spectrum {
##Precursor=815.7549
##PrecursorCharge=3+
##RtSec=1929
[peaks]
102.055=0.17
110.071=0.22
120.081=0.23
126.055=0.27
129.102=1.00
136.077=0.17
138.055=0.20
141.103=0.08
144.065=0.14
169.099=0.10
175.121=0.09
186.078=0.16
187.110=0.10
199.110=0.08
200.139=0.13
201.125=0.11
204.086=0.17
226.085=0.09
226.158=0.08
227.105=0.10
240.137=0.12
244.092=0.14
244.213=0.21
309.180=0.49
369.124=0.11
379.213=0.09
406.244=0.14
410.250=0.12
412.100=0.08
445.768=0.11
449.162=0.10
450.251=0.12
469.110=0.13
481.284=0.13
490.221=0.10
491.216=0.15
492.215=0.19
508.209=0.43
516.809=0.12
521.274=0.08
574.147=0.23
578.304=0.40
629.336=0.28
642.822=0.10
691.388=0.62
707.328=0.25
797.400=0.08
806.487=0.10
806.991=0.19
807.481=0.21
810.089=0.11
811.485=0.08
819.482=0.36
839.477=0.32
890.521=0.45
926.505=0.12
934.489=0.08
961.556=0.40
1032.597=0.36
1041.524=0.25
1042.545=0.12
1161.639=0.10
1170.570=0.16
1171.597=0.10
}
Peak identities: immonium E at 102.055, immonium F at 120.081, b2-H2O at 169.099, y1 at 175.121, b2 at 187.110, internal AK at 200.139, internal IS at 201.125, internal EN-H2O at 226.085, b3-H2O at 240.137, internal EN at 244.092, y3 at 379.213, y7^2 at 410.250, y8^2 at 445.768, y4 at 450.251, y9^2 at 481.284, y10^2 at 516.809, b10^2 at 521.274, y5 at 578.304, b6 at 629.336, b12^2 at 642.822, y6 at 691.388, b13^2 at 707.328, prec-NH3^3 at 810.089, a8 at 811.485, y7 at 819.482, b8 at 839.477, y8 at 890.521, b9 at 926.505, b18^2 at 934.489, y9 at 961.556, y10 at 1032.597, b10 at 1041.524, y11 at 1161.639, b11 at 1170.570
Best candidate: VSATRNPISDENEAAAKIQAGFR (99%)
Molecular formula: C103H169N33O36 | Calculated mass: 2444.2408 Da | Mass error: +0.8 ppm | Intensity explained: 53% | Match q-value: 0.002 | Taxon: Diaphorina citri | Measured neutral mass: 2444.243 Da | Stretches of unproven order: V1-S2, A3-N6, P7-I8, G21-F22

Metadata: Organism: Diaphorina citri. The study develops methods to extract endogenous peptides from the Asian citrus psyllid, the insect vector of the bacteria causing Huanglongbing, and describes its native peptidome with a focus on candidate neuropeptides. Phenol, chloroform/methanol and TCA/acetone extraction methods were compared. These peptides were analyzed without prior protease digestion. Analysis was carried out on Orbitrap Fusion Lumos.